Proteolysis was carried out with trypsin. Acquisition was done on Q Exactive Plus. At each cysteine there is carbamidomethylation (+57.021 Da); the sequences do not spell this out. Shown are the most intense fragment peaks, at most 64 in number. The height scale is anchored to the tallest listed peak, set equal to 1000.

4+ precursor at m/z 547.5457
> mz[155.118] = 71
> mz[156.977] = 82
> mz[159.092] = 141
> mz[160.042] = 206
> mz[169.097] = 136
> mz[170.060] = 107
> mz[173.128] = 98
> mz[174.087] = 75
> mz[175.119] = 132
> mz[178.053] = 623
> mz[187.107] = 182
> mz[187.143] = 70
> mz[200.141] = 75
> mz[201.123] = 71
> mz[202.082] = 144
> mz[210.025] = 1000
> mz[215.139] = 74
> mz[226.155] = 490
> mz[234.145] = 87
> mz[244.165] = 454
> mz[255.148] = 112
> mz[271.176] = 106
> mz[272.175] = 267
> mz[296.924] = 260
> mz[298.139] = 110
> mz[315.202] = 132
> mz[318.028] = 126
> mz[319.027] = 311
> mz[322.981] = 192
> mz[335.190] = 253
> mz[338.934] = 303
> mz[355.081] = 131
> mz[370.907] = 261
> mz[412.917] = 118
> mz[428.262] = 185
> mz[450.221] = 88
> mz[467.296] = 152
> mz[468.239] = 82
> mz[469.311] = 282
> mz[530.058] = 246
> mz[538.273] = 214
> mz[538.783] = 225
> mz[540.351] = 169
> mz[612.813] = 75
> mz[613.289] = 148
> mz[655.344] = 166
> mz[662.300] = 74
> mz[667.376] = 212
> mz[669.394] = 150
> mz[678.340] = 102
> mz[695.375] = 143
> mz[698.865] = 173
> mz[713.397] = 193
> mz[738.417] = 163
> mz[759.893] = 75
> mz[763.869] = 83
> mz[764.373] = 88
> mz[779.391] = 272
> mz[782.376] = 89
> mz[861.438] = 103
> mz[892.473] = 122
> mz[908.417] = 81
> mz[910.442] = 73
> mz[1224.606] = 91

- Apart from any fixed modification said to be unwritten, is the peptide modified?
  No modifications to list.

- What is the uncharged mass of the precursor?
  A neutral mass of 2186.154 Da follows from (m/z − 1.00728) × 4.

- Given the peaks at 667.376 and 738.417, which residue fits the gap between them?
  The observed gap, 71.041, agrees with the residue mass of alanine (A), 71.037.

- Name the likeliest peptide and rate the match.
  KAAPVAEAPKPAEEEEAPKPK - 99%

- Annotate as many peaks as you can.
  y2+ = 244.165, y4+ = 469.311, y5+ = 540.351, y6+ = 669.394, y11+ = 1224.606, y11++ = 612.813, b2+ = 200.141, b3+ = 271.176, b5+ = 467.296, b7+ = 667.376, b8+ = 738.417, b14++ = 695.375, b15++ = 759.893, y2-H2O+ = 226.155, y8-NH3+ = 910.442